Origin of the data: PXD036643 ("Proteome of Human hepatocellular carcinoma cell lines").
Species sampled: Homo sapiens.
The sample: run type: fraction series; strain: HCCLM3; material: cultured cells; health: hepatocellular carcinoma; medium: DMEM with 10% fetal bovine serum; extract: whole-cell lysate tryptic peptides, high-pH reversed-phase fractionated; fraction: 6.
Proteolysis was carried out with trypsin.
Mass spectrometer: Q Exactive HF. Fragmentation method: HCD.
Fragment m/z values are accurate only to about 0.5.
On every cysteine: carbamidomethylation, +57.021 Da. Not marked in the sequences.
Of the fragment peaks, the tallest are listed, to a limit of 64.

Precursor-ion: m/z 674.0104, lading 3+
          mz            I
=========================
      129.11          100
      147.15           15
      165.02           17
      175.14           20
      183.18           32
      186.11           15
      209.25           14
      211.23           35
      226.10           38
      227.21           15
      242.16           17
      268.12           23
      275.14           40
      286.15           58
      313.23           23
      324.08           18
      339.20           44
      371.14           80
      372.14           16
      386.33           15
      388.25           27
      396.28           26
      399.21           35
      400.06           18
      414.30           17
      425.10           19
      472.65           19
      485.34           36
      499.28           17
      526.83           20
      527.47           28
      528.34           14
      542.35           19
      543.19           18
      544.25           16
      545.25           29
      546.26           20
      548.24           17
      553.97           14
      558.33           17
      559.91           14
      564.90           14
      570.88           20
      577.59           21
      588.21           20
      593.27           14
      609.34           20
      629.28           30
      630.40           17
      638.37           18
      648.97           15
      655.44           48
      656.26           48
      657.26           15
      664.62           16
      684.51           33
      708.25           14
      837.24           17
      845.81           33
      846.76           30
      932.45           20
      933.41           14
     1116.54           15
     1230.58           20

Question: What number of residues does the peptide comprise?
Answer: Length: 18 residues.

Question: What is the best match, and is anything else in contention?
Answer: SNKPIIHNAISHCCLAGK [99%]

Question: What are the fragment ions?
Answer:
y1-H2O 129.11
y3 275.14
y15++ 845.81
y12++ 684.51
b10++ or b14+++ 545.25
y4 388.25
b3-NH3 313.23
y8 932.45
y11 1230.58
b11++ 588.21
y5 548.24
y10 1116.54
y1 147.15
y2-H2O 186.11
y8 M+1 933.41
y6 708.25

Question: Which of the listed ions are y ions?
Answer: y1, y3, y4, y5, y6, y8, y10, y11, y12 and y15.

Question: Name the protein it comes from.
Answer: Calmodulin-regulated spectrin-associated protein 1 (CAMSAP1, Q5T5Y3), residues 1474 to 1491.

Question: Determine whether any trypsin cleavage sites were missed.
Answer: None were missed.

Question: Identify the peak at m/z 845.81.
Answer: That's y15++ at m/z 845.81, in other words the last 15 residues (PIIHNAISHCCLAGK), charge 2+.